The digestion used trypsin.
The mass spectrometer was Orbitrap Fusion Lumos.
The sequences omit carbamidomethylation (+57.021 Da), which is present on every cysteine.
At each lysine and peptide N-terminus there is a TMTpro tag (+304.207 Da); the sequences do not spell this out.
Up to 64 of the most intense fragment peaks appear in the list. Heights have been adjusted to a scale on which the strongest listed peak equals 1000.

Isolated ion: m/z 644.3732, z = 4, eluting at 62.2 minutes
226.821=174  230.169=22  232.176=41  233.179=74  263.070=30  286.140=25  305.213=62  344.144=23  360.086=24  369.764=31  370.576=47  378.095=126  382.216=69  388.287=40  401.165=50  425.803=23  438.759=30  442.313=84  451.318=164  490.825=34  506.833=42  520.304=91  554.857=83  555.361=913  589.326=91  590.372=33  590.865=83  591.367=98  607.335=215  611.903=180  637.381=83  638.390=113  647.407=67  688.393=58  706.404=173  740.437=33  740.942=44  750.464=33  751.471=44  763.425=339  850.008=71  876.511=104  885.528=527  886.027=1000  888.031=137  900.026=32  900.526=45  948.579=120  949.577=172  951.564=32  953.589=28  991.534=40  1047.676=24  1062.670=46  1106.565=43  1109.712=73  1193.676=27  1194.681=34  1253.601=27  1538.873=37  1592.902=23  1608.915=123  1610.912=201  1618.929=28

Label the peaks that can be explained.
451.32 [y1 +K]; 442.31 [y2++ +K]; 506.83 [y3++ +E]; 1109.71 [y4 +P]; 555.36 [y4++]; 370.58 [y4+++]; 611.90 [y5++ +I]; 520.30 [b3 +SGA]; 607.34 [b4 +S]; 706.40 [b5 +V]; 763.43 [b6 +G]; 876.51 [b7 +I]; 991.53 [b8 +D]; 1106.57 [b9 +D]; 1253.60 [b10 +M(ox)]; 589.33 [b4-H2O]; 688.39 [b5-H2O]; 286.14 [int(GID)]; 344.14 [int(IDD)]; 378.10 [int(DDM(ox))]; 401.17 [int(GIDD)]; 305.21 [intact tag]

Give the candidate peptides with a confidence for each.
SGASVGIDDM(ox)VIPEKK [99%]